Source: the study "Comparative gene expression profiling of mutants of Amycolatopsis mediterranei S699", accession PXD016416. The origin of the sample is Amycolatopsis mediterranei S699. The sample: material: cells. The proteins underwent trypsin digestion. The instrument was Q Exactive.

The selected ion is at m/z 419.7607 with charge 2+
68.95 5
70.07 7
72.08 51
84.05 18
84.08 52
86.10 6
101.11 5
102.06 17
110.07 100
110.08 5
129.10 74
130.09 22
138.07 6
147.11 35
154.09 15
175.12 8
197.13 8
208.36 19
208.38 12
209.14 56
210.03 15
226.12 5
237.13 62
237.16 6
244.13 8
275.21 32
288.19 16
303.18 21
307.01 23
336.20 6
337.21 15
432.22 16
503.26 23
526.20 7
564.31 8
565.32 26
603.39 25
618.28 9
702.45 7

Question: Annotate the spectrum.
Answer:
m/z 147.11: y1
m/z 275.21: y2
m/z 237.13: b2
m/z 336.20: b3
m/z 564.31: b5
m/z 129.10: y1-H2O
m/z 130.09: y1-NH3
m/z 209.14: a2
m/z 244.13: int. DK
m/z 72.08: imm(V)
m/z 84.08: imm(K-NH3)
m/z 86.10: imm(L/I)
m/z 101.11: imm(K)
m/z 110.07: imm(H)

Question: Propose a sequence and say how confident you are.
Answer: HVVLDKK
Assignment confidence: 90%

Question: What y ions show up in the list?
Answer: y1 and y2.

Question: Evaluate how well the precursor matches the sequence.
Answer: The mass error is -0.5 ppm, as the calculated m/z is 419.7609.

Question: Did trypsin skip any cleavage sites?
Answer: Total missed: 1 (after K6).

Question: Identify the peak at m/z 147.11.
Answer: Peak m/z 147.11 -> y1: the last residue (K), charge 1+.